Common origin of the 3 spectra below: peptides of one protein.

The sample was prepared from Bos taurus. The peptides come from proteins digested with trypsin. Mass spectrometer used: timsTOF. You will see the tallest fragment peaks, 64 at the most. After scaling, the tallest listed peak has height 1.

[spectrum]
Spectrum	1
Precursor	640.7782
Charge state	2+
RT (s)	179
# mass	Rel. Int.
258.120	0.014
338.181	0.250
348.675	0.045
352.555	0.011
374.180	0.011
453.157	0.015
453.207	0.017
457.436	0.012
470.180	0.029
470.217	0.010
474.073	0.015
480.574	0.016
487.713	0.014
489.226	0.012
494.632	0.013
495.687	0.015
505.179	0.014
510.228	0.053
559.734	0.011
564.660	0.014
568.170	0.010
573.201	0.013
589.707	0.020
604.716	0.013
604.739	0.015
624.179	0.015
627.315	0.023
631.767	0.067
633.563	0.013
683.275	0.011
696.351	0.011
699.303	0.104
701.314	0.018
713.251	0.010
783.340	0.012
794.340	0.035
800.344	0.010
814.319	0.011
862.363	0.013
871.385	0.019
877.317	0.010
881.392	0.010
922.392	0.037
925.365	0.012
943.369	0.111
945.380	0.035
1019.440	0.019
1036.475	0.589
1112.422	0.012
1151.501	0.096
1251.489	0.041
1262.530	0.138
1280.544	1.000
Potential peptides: {"EDPQDSRDYR": 0.99}
Fragment annotation: [(338.181, "y2+"), (348.675, "y5++"), (453.157, "b4-NH3+"), (453.207, "y3+"), (470.180, "b4+"), (470.217, "y7++"), (510.228, "y8-NH3++"), (631.767, "parent-H2O++"), (699.303, "int. PQDSRD"), (794.340, "y6-NH3+"), (922.392, "y7-NH3+"), (925.365, "b8-H2O+"), (943.369, "b8+"), (1019.440, "y8-NH3+"), (1036.475, "y8+"), (1151.501, "y9+"), (1280.544, "parent+")]

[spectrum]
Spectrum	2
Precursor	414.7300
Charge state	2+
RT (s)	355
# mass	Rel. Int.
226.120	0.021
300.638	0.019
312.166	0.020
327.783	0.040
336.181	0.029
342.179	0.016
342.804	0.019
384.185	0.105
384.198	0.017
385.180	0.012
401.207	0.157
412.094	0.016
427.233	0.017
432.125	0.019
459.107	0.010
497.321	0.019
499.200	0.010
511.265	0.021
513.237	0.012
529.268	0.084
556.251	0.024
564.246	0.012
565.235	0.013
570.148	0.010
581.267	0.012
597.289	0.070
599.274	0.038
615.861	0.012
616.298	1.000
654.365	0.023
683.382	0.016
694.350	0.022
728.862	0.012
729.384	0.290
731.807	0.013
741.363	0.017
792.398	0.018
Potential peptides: {"VLSQPER": 0.99}
Fragment annotation: [(226.120, "int. QP"), (384.185, "y3-NH3+"), (401.207, "y3+"), (511.265, "y4-H2O+"), (529.268, "y4+"), (599.274, "y5-NH3+"), (616.298, "y5+"), (729.384, "y6+")]

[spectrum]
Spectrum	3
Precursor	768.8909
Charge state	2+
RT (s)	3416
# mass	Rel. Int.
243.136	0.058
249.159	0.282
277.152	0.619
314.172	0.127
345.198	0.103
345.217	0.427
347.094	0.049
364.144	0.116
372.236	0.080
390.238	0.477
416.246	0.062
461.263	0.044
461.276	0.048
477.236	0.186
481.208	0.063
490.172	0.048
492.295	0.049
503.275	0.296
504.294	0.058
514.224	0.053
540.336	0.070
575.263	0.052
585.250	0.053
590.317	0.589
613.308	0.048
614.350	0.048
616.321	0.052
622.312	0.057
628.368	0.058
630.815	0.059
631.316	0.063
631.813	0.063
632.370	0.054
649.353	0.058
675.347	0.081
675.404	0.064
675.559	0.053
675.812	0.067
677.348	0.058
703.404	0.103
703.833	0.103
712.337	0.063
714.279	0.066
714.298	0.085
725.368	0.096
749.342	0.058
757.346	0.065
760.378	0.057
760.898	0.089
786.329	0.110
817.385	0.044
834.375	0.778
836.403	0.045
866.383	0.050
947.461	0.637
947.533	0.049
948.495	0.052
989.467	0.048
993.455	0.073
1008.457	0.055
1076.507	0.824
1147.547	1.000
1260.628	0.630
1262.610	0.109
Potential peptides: {"YLLAEISEDSAPTK": 0.99}
Fragment annotation: [(249.159, "a2+"), (277.152, "b2+"), (314.172, "int. LAE"), (345.217, "y3+"), (372.236, "b3-H2O+"), (390.238, "b3+"), (416.246, "y4+"), (461.276, "b4+"), (503.275, "y5+"), (590.317, "b5+"), (622.312, "y12-NH3++"), (630.815, "y12++"), (631.316, "y12++ isotope"), (631.813, "y12++ 2nd isotope"), (675.404, "a6+"), (703.404, "b6+"), (760.378, "parent-NH3++"), (834.375, "y8+"), (947.461, "y9+"), (1076.507, "y10+"), (1147.547, "y11+"), (1260.628, "y12+")]

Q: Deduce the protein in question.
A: NACHT, LRR and PYD domains-containing protein 5 (NLRP5, Q647I9).

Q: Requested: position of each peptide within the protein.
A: YLLAEISEDSAPTK (98-111), EDPQDSRDYR (126-135), VLSQPER (250-256).

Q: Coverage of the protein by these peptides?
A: 3% (31 of 1098 residues).